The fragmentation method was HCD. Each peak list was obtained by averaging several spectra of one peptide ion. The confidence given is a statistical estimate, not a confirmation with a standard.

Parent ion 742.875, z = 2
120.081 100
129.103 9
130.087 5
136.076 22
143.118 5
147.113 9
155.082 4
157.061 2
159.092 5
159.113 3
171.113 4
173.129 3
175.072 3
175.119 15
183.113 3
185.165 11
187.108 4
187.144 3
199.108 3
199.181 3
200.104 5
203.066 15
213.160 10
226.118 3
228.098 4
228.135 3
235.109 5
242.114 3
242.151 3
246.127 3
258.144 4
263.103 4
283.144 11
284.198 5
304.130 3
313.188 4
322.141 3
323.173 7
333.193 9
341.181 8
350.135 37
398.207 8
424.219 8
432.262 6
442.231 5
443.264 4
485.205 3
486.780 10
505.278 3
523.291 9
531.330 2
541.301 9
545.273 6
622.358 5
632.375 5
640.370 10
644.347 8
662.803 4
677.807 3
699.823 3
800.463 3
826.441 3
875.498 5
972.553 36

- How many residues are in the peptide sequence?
  It contains 13 residues.

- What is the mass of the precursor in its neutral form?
  1483.735 Da, which is the difference m/z − 1.00728 multiplied by 2.

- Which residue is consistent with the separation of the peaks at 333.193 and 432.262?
  Gap of 99.069 observed, consistent with residue mass 99.068 for valine (V).

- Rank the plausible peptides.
  * SDFYPGSVTVVWK - secure

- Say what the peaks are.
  {"147.113": "y1", "333.193": "y2", "432.262": "y3", "531.330": "y4", "632.375": "y5", "875.498": "y8", "972.553": "y9", "486.780": "y9^2", "203.066": "b2", "350.135": "b3", "129.103": "y1-H2O", "130.087": "y1-NH3", "800.463": "y7-H2O", "175.072": "a2", "322.141": "a3", "155.082": "int. PG", "159.113": "int. SV-CO", "187.108": "int. SV", "235.109": "int. DF-CO", "242.114": "int. PGS", "263.103": "int. DF", "341.181": "int. PGSV", "442.231": "int. PGSVT", "541.301": "int. PGSVTV", "120.081": "immonium F", "136.076": "immonium Y", "159.092": "immonium W"}